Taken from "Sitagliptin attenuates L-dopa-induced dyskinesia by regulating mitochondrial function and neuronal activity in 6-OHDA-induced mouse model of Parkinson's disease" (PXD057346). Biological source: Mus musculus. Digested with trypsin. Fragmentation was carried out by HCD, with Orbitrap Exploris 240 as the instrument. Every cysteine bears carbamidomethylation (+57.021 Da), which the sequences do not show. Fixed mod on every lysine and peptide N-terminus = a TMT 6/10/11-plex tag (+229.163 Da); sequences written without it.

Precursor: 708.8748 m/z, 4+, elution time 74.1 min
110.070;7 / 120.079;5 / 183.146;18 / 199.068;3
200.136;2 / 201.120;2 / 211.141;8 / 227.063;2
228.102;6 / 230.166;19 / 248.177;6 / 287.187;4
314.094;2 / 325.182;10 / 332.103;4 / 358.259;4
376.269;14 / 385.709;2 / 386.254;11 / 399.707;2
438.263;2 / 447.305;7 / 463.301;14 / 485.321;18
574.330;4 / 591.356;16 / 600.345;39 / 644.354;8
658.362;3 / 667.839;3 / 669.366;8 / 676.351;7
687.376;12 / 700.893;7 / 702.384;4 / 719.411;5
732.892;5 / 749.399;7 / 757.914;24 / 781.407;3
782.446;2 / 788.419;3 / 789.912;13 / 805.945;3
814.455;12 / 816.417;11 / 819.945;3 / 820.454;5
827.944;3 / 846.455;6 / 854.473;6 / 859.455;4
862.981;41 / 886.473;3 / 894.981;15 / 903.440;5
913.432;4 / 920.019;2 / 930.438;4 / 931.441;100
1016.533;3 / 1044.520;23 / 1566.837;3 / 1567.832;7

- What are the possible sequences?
  GVVDSEDLPLNISREM[Oxidation]LQQSK - 0.99

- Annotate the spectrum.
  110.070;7 unknown / 120.079;5 unknown / 183.146;18 internal-LP-CO / 199.068;3 unknown
200.136;2 unknown / 201.120;2 internal-IS / 211.141;8 internal-LP / 227.063;2 unknown
228.102;6 unknown / 230.166;19 intact tag / 248.177;6 unknown / 287.187;4 b(1)
314.094;2 internal-DSE-H2O / 325.182;10 internal-PLN / 332.103;4 internal-DSE / 358.259;4 a(2)
376.269;14 y(1) / 385.709;2 unknown / 386.254;11 b(2) / 399.707;2 unknown
438.263;2 internal-LPLN / 447.305;7 unknown / 463.301;14 y(2) / 485.321;18 b(3)
574.330;4 y(3)-NH3 / 591.356;16 y(3) / 600.345;39 b(4) / 644.354;8 y(9)-CH4SO++
658.362;3 unknown / 667.839;3 y(9)-NH3++ / 669.366;8 b(5)-H2O / 676.351;7 y(9)++
687.376;12 b(5) / 700.893;7 y(10)-CH4SO++ / 702.384;4 y(4)-NH3 / 719.411;5 y(4)
732.892;5 y(10)++ / 749.399;7 unknown / 757.914;24 y(11)-CH4SO++ / 781.407;3 y(11)-NH3++
782.446;2 unknown / 788.419;3 a(6) / 789.912;13 y(11)++ / 805.945;3 unknown
814.455;12 y(12)-CH4SO++ / 816.417;11 b(6) / 819.945;3 unknown / 820.454;5 unknown
827.944;3 unknown / 846.455;6 y(12)++ / 854.473;6 unknown / 859.455;4 unknown
862.981;41 y(13)-CH4SO++ / 886.473;3 y(13)-NH3++ / 894.981;15 y(13)++ / 903.440;5 a(7)
913.432;4 b(7)-H2O / 920.019;2 unknown / 930.438;4 unknown / 931.441;100 b(7)
1016.533;3 a(8) / 1044.520;23 b(8) / 1566.837;3 unknown / 1567.832;7 unknown

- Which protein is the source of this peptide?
  Heat shock protein HSP 90-alpha (Hsp90aa1, P07901), residues 388 to 408 (not unique: other genes encoding it, 1).